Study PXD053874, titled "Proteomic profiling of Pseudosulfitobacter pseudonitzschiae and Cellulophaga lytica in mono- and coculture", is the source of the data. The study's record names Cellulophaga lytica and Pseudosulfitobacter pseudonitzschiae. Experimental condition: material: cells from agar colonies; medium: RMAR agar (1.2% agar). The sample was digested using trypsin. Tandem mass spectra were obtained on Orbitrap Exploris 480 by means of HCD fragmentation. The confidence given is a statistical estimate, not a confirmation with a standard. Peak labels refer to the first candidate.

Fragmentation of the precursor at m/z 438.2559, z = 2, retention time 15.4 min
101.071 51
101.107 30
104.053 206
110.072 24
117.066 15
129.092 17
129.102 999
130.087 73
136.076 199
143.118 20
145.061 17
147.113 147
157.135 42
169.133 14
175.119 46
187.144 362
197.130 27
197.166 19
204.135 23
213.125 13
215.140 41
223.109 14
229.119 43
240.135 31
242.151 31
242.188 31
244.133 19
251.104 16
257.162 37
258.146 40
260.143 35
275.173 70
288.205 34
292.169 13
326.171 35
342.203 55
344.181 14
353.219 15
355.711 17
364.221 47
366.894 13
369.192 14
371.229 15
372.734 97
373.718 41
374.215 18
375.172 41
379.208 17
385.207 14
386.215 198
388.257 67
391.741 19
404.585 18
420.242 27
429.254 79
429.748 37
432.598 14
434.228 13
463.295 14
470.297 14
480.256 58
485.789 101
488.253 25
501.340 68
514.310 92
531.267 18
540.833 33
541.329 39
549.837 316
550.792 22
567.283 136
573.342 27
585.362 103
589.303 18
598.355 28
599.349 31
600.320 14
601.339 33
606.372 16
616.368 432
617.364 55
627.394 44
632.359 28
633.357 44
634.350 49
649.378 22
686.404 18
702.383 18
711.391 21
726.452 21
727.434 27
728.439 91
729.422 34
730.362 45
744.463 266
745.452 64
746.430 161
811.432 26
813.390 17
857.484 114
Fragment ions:
m/z 129.102: y1-18
m/z 616.368: y5
m/z 744.463: y6
m/z 104.053: M immonium
m/z 147.113: y1
m/z 372.734: y6^2
m/z 429.254: precursor-18^2
m/z 130.087: y1-17
m/z 275.173: y2
m/z 501.340: y4
m/z 388.257: y3
m/z 342.203: internal DLL
m/z 101.071: Q immonium
m/z 364.221: y6-17^2
m/z 375.172: b3
m/z 258.146: y2-17
m/z 429.748: precursor-17^2
m/z 257.162: y2-18
m/z 260.143: b2
m/z 601.339: b5
m/z 101.107: K immonium
m/z 598.355: y5-18
m/z 727.434: y6-17
m/z 573.342: a5
m/z 488.253: b4
m/z 726.452: y6-18
m/z 711.391: b6-18
m/z 371.229: y3-17
m/z 470.297: internal KDLL
m/z 292.169: b5-18^2
Top hit: MKDLLQK
Estimated confidence: secure, 99%
Mods: none
Precursor error: +3.0 ppm
Share of listed intensity explained: 47%
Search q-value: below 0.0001
Protein: Glu/Leu/Phe/Val dehydrogenase (Celly_2037, F0RDU8)
Species: Cellulophaga lytica
Order not fixed by the main ion series: none
Probably mixed in: TIKIETIKPNR [z=3] - y1 175.119, b2 215.140, y3 386.215, y4 514.310, b5 585.362, y5 627.394, y6 728.439, y7 857.484